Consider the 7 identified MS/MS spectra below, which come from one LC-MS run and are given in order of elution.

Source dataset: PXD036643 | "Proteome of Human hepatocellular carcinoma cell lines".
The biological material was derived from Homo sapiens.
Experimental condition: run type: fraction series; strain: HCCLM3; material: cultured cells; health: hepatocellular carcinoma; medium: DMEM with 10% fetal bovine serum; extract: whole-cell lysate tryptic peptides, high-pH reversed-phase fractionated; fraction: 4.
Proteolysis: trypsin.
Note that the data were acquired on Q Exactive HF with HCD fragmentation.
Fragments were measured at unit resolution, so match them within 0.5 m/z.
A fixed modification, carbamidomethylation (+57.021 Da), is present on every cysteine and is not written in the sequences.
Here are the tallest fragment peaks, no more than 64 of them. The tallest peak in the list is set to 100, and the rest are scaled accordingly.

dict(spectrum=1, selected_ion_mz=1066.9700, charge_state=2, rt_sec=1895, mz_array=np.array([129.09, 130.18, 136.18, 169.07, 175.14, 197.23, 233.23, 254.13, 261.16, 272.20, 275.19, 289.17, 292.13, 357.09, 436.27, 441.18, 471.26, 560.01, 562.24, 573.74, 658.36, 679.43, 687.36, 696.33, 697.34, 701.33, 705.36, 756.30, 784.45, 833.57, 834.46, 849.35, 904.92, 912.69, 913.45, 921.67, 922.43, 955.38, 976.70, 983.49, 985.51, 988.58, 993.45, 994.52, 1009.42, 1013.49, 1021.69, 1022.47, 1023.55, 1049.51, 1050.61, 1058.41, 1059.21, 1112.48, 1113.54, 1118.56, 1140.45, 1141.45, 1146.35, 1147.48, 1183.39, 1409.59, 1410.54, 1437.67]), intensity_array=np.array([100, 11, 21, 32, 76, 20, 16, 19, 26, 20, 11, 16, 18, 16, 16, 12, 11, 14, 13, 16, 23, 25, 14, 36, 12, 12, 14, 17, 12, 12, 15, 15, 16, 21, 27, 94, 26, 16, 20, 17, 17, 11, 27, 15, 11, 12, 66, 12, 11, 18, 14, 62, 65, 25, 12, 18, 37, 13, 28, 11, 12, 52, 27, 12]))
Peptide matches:
  YKPVCNQVECHPYFNR with a sodium ion in place of a proton (+21.982 Da); the site is not settled	0.90
Source protein: Aldo-keto reductase family 1 member C3 (AKR1C3, P42330)
Peak assignments: 175.14 is y1+, 272.20 is y2-NH3+, 275.19 is b2-NH3+, 289.17 is y2+, 292.13 is b2+, 436.27 is y3+, 471.26 is b4-NH3+, 696.33 is y5+, 697.34 is y5+ iso1, 833.57 is y6+, 921.67 is y14++, 985.51 is y15++, 993.45 is y7+, 994.52 is y7+ iso1, 1058.41 is parent-H2O++, 1140.45 is b9+, 1141.45 is b9+ iso1, 1437.67 is b11+

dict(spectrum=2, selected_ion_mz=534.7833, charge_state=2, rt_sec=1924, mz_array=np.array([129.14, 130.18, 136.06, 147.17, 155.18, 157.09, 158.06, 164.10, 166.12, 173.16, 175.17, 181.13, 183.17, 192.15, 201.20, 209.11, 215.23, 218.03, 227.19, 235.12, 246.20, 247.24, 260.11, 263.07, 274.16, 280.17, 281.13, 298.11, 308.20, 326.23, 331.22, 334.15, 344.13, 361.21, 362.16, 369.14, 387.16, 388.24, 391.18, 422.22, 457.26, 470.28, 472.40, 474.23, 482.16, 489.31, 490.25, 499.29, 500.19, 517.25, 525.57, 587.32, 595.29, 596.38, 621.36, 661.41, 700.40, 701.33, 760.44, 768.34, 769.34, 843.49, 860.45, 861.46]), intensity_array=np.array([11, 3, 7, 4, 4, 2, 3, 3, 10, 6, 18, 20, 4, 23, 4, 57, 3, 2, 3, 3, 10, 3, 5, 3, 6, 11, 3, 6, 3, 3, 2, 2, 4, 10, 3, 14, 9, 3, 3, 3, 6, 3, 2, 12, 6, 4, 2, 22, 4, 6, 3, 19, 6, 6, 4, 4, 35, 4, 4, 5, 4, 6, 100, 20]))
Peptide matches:
  AHCLLLGER	0.99
Elemental formula: C45H77N15O13S; Cleavages seen: 7 of 8; Source protein: Nicotinate-nucleotide pyrophosphorylase [carboxylating] (QPRT, Q15274)
Peak assignments: 157.09 is y1-H2O+, 158.06 is y1-NH3+, 175.17 is y1+, 181.13 is a2+, 209.11 is b2+, 344.13 is y3-NH3+, 361.21 is y3+, 362.16 is y3+ iso1, 369.14 is b3+, 457.26 is y4-NH3+, 474.23 is y4+, 482.16 is b4+, 499.29 is y8++, 587.32 is y5+, 595.29 is b5+, 700.40 is y6+, 701.33 is y6+ iso1, 843.49 is y7-NH3+, 860.45 is y7+, 861.46 is y7+ iso1

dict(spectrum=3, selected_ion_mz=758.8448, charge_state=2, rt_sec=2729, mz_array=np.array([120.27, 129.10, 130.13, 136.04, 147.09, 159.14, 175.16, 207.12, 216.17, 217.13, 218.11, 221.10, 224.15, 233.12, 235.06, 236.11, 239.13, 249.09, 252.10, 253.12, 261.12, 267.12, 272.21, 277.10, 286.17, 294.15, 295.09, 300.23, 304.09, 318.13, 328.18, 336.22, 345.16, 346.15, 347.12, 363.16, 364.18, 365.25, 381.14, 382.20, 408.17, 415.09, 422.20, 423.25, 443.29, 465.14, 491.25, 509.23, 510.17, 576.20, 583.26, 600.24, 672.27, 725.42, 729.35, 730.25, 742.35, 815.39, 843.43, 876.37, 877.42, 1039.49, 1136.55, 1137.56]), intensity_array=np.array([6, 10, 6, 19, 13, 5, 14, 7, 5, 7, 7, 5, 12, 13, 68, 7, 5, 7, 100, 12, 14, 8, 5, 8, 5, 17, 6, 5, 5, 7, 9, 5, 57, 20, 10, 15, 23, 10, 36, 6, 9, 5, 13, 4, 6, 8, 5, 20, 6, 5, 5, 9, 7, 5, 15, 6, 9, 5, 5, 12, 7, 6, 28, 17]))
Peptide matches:
  NHEPYFGYSGAFK	0.99
Elemental formula: C72H93N17O20; Cleavages seen: 11 of 12; Source protein: Serotransferrin (TF, Q29443)
Peak assignments: 129.10 is y1-H2O+, 136.04 is imm. Y, 147.09 is y1+, 224.15 is a2+, 235.06 is b2-NH3+, 252.10 is b2+, 277.10 is y2-NH3+, 294.15 is y2+, 363.16 is b3-H2O+, 364.18 is b3-NH3+, 365.25 is y3+, 381.14 is b3+, 382.20 is b3+ iso1, 422.20 is y4+, 423.25 is y4+ iso1, 491.25 is y5-H2O+, 509.23 is y5+, 510.17 is y5+ iso1, 672.27 is y6+, 729.35 is y7+, 730.25 is y7+ iso1, 876.37 is y8+, 877.42 is y8+ iso1, 1039.49 is y9+, 1136.55 is y10+, 1137.56 is y10+ iso1

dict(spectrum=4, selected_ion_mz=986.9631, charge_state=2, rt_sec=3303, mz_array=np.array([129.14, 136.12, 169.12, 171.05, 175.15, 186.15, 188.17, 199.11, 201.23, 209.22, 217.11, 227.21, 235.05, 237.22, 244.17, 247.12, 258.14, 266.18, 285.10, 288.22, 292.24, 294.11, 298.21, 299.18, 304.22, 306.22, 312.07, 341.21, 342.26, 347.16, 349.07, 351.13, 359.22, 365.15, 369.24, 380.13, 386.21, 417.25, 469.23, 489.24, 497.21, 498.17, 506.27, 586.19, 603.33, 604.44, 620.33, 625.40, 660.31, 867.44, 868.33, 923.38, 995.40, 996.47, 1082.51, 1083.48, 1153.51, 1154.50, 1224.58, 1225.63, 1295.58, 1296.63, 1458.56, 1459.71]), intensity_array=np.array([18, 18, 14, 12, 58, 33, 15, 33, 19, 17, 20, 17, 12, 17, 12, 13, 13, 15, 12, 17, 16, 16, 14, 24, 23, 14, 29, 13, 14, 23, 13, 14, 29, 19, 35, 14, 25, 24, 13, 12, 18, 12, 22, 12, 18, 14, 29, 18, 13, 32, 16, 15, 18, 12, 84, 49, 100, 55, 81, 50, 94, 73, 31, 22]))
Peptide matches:
  ESLGQYAAASQSCNFALR	0.99
Elemental formula: C83H129N25O29S; Cleavages seen: 13 of 17; Source protein: N-alpha-acetyltransferase 25, NatB auxiliary subunit (NAA25, Q14CX7)
Peak assignments: 136.12 is imm. Y, 175.15 is y1+, 199.11 is b2-H2O+, 217.11 is b2+, 288.22 is y2+, 312.07 is b3-H2O+, 341.21 is y3-H2O+, 342.26 is y3-NH3+, 359.22 is y3+, 369.24 is b4-H2O+, 489.24 is y4-NH3+, 497.21 is b5-H2O+, 506.27 is y4+, 603.33 is y5-NH3+, 620.33 is y5+, 660.31 is b6-H2O+, 867.44 is y7+, 868.33 is y7+ iso1, 995.40 is y8+, 996.47 is y8+ iso1, 1082.51 is y9+, 1083.48 is y9+ iso1, 1153.51 is y10+, 1154.50 is y10+ iso1, 1224.58 is y11+, 1225.63 is y11+ iso1, 1295.58 is y12+, 1296.63 is y12+ iso1, 1458.56 is y13+, 1459.71 is y13+ iso1

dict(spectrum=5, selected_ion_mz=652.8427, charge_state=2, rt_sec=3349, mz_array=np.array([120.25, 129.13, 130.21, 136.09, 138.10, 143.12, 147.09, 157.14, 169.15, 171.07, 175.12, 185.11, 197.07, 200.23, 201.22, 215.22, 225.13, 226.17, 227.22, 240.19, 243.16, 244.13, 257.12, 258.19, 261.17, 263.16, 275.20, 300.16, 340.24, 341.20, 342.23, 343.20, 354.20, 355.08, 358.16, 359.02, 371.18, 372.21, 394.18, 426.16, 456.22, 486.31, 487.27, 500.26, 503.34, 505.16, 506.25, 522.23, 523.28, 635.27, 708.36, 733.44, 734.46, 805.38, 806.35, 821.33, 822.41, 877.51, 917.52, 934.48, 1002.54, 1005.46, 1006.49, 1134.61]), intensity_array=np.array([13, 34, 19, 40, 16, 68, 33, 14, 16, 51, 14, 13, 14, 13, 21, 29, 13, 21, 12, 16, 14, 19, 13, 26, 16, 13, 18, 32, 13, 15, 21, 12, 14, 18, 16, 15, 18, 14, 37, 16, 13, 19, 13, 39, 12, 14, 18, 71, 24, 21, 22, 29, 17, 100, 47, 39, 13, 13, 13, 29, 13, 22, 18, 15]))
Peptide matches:
  GLEALLADPQQK with a sodium ion in place of a proton (+21.982 Da); the site is not settled	0.90
Source protein: Nucleolar protein 11 (NOL11, Q9H8H0)
Peak assignments: 129.13 is y1-H2O+, 143.12 is a2+, 147.09 is y1+, 171.07 is b2+, 257.12 is y2-H2O+, 275.20 is y2+, 300.16 is b3+, 371.18 is b4+, 456.22 is a5+, 500.26 is y4+, 503.34 is y9++, 708.36 is y6+, 805.38 is b8+, 806.35 is b8+ iso1, 821.33 is y7+, 822.41 is y7+ iso1, 934.48 is y8+, 1002.54 is a10+, 1005.46 is y9+, 1134.61 is y10+

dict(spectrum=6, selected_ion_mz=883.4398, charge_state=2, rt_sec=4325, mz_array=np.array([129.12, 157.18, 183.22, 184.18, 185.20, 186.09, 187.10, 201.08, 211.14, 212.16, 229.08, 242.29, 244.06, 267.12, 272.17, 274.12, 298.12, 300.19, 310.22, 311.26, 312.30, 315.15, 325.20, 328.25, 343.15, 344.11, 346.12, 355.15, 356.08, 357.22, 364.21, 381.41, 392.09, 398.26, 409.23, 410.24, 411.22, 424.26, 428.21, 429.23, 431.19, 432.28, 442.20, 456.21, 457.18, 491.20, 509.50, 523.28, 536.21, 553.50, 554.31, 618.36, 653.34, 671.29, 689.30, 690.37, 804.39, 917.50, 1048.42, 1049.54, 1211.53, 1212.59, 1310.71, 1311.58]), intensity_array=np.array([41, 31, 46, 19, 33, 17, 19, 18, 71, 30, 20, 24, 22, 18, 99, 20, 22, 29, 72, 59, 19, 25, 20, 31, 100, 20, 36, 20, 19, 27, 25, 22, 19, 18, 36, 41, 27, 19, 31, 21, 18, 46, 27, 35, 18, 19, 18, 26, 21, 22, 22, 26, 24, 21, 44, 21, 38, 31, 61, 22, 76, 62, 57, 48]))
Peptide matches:
  GVN[+0.9840]AIVYMIDAADREK	0.99
Elemental formula: C76H124N20O26S; Cleavages seen: 11 of 15; Source protein: ADP-ribosylation factor-like protein 8B (ARL8B, Q9NVJ2)
Peak assignments: 129.12 is a2+, 157.18 is b2+, 244.06 is a3+, 272.17 is b3+, 315.15 is a4+, 325.20 is b4-H2O+, 343.15 is b4+, 432.28 is y3+, 456.21 is b5+, 618.36 is y5+, 671.29 is y6-H2O+, 689.30 is y6+, 804.39 is y7+, 917.50 is y8+, 1048.42 is y9+, 1049.54 is y9+ iso1, 1211.53 is y10+, 1212.59 is y10+ iso1, 1310.71 is y11+, 1311.58 is y11+ iso1

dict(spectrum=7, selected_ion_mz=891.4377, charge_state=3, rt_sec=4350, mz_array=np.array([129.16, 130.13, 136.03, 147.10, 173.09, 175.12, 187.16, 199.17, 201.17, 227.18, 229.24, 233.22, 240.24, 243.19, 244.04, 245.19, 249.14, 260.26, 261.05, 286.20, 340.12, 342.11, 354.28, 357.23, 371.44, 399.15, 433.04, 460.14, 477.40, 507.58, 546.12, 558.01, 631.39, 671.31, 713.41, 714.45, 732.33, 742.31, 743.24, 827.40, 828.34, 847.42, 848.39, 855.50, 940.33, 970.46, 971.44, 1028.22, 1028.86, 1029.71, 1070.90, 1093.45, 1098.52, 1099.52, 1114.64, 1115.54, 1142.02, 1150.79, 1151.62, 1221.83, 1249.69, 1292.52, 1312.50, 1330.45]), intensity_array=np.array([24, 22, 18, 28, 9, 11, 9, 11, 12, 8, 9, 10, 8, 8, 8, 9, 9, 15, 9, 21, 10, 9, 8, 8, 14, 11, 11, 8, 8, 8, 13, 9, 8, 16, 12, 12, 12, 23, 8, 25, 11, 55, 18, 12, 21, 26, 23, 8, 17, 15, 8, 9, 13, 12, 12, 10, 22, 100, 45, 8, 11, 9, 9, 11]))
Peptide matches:
  RAEISNAIDQYVTGTIGEDEDLIK, carrying a sodium ion in place of a proton (+21.982 Da) at an undetermined site	0.90
Source protein: Bifunctional purine biosynthesis protein ATIC (ATIC, P31939)
Peak assignments: 129.16 is a1+ or y1-H2O+, 136.03 is imm. Y, 147.10 is y1+, 187.16 is y3++, 260.26 is y2+, 340.12 is b3-NH3+, 357.23 is b3+, 631.39 is b11++, 671.31 is b6+, 732.33 is y6+, 742.31 is b7+, 743.24 is b7+ iso1, 827.40 is a8+, 855.50 is b8+, 940.33 is y8+, 970.46 is b9+, 1098.52 is b10+, 1150.79 is b21++, 1249.69 is y23-H2O++, 1312.50 is y12+